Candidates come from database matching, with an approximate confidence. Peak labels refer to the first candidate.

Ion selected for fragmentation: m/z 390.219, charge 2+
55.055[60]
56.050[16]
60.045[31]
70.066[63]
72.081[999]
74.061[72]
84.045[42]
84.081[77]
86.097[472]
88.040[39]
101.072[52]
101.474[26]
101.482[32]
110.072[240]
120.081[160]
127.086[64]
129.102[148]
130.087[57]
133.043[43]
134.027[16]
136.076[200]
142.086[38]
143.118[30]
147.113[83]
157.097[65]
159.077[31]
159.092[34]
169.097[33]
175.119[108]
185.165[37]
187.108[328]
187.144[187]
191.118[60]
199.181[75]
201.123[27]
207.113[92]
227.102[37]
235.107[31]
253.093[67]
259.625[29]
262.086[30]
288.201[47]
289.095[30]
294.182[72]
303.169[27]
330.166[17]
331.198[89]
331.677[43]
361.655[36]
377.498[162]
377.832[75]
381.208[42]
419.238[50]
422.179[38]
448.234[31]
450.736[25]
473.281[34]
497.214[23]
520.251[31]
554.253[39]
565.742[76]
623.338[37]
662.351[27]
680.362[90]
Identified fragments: y1+ 147.113, y2+ 294.182, y5+ 623.338, y6+ 680.362, b2+ 157.097, y1-NH3+ 130.087, y5-H2O++ 303.169, y6-H2O+ 662.351, y6-H2O++ 331.677, a2+ 129.102, int(TEV) 330.166, imm. V 72.081, imm. T 74.061, imm. E-H2O 84.045, imm. K-NH3 84.081, imm. F 120.081
Best candidate: VGTEVFK (very likely, 95%)
Modifications: none | Molecular formula: C36H58N8O11 | Calculated mass: 778.4225 Da | Explained intensity: 37% | Backbone bonds with an ion: 4 of 6 | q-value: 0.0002 | Taxon: Psylliodes chrysocephalus | Stretches of unproven order: T3-V5

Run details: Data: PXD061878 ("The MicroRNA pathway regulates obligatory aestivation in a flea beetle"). Sample origin: Psylliodes chrysocephalus. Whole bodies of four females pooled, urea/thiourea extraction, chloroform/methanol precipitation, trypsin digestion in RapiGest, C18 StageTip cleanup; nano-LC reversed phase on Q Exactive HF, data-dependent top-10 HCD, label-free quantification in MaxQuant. The sample: material: whole body, adult females (pool of 4). For digestion, trypsin was used. Method used for fragmentation: HCD.